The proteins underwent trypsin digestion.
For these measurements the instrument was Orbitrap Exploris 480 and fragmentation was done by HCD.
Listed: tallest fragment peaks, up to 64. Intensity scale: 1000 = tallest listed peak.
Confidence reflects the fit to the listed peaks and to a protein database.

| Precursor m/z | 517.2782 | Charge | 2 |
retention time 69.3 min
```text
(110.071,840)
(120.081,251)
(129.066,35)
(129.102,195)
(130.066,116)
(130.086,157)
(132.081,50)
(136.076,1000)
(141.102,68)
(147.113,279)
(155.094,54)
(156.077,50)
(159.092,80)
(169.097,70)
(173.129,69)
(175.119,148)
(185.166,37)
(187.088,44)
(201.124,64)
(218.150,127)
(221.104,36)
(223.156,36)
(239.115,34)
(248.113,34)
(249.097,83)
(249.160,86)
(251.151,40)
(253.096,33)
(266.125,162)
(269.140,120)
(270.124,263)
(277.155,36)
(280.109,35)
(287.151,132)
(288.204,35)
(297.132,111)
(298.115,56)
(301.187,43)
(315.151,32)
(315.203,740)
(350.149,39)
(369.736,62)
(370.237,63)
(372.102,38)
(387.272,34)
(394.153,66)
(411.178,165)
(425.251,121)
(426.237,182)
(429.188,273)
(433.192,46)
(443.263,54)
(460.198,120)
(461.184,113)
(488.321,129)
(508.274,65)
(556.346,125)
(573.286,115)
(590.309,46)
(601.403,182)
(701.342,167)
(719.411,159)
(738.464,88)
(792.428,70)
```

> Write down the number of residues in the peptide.
8 amino acid residues.

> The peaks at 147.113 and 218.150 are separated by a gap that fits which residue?
Delta = 71.037; match: alanine (A) (residue mass 71.037).

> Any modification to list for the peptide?
Modifications to report: none.

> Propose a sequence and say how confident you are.
QWYLQPAK
Reliability: near certain, 99%
Alternative assignments: -

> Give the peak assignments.
129.10 -> y1-H2O, 130.09 -> y1-NH3, 136.08 -> imm Y, 141.10 -> internal PA-CO, 147.11 -> y1, 159.09 -> imm W, 169.10 -> internal PA, 201.12 -> y2-NH3, 218.15 -> y2, 249.16 -> internal YL-CO, 277.16 -> internal YL, 287.15 -> a2, 297.13 -> b2-H2O, 315.20 -> y3, 350.15 -> internal WY, 425.25 -> y4-H2O, 426.24 -> y4-NH3, 443.26 -> y4, 460.20 -> b3-H2O, 461.18 -> b3-NH3, 508.27 -> prec-H2O^2, 556.35 -> y5, 573.29 -> b4-H2O, 701.34 -> b5-H2O, 719.41 -> y6

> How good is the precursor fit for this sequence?
With a calculated m/z of 517.2769, the error comes to +2.5 ppm.